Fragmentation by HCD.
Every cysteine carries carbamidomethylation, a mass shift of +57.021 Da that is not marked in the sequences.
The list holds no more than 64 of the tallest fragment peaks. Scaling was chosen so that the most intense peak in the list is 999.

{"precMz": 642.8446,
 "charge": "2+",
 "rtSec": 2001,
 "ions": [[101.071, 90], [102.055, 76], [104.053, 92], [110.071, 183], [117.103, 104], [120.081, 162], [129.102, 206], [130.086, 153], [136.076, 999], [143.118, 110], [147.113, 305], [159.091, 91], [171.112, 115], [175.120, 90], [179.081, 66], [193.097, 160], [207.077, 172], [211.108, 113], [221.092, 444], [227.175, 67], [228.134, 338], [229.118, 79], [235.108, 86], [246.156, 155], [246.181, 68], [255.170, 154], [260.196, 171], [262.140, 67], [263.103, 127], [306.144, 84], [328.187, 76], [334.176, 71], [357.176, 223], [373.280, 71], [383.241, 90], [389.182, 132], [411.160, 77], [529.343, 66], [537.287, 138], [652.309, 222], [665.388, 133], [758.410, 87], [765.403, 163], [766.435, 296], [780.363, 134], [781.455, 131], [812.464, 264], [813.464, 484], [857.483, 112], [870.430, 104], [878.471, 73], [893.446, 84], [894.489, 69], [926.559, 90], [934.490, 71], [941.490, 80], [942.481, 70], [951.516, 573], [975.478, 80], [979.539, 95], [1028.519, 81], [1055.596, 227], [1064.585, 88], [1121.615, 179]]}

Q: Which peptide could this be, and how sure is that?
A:
#1 YGLGQTYEILK, 99%

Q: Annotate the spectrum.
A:
136.076	imm Y
951.516	y(8)
221.092	b(2)
228.134	int(GLG)
147.113	y(1)
766.435	y(6)
129.102	y(1)-H2O
1121.615	y(10)
260.196	y(2)
193.097	a(2)
130.086	y(1)-NH3
665.388	y(5)
101.071	imm Q
102.055	imm E
934.490	y(8)-NH3
334.176	b(3)
373.280	y(3)
894.489	y(7)

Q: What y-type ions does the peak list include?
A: y1, y2, y3, y5, y6, y7, y8 and y10.